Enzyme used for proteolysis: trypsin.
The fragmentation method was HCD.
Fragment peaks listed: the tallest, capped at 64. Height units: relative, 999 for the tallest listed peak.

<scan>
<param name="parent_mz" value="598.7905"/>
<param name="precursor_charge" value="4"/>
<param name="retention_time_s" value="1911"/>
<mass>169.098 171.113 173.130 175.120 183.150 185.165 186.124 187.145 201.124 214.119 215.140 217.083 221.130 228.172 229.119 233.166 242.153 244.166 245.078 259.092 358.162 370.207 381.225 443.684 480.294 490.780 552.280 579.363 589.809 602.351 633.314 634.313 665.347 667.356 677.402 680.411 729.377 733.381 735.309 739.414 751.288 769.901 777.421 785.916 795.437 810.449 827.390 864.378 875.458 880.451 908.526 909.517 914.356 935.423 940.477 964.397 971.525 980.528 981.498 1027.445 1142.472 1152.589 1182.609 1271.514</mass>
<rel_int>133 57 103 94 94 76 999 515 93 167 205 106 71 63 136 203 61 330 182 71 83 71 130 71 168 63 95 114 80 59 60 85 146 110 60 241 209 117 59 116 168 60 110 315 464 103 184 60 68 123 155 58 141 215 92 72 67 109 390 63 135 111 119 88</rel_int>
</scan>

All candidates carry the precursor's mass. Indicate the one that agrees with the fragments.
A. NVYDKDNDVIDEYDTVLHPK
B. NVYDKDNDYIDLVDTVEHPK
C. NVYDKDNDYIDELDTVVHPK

C, sequence NVYDKDNDYIDELDTVVHPK. Matched fragment ions of the b and y series: 6 for A, 6 for B and 11 for C.

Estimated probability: 99%
Assignments: 186.124 a2, 214.119 b2, 244.166 y2, 358.162 internal IDE, 381.225 y3, 480.294 y4, 579.363 y5, 634.313 y16+++, 680.411 y6, 777.421 y7-H2O, 795.437 y7, 908.526 y8, 964.397 b8, 1152.589 y10